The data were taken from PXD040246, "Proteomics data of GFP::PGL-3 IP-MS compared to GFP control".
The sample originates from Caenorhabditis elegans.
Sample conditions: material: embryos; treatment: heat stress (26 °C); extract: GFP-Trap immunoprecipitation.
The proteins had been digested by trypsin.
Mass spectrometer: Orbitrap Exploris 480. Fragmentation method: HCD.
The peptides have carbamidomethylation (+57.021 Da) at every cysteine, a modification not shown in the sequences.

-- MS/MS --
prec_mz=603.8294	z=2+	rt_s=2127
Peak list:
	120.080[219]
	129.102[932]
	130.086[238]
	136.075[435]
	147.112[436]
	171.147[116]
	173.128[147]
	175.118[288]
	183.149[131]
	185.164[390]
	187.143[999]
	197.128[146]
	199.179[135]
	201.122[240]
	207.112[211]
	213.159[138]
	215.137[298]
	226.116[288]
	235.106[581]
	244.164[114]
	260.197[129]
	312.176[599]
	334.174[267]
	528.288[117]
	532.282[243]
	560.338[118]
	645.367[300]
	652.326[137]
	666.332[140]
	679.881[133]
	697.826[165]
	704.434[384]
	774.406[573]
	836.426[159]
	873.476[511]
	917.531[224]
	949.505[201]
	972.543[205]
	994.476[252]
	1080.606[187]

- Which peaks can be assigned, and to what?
  136.075: imm Y, 175.118: y1, 207.112: a2, 235.106: b2, 334.174: b3, 532.282: y5, 645.367: y6, 774.406: y7, 873.476: y8, 972.543: y9

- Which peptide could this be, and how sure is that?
  YAVVELATNAR
Posterior probability: 0.99
Next best: -

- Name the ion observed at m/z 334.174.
  Ion b3 is the peak at m/z 334.174: the first 3 residues (YAV), charge 1+.

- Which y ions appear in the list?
  y1, y5, y6, y7, y8 and y9.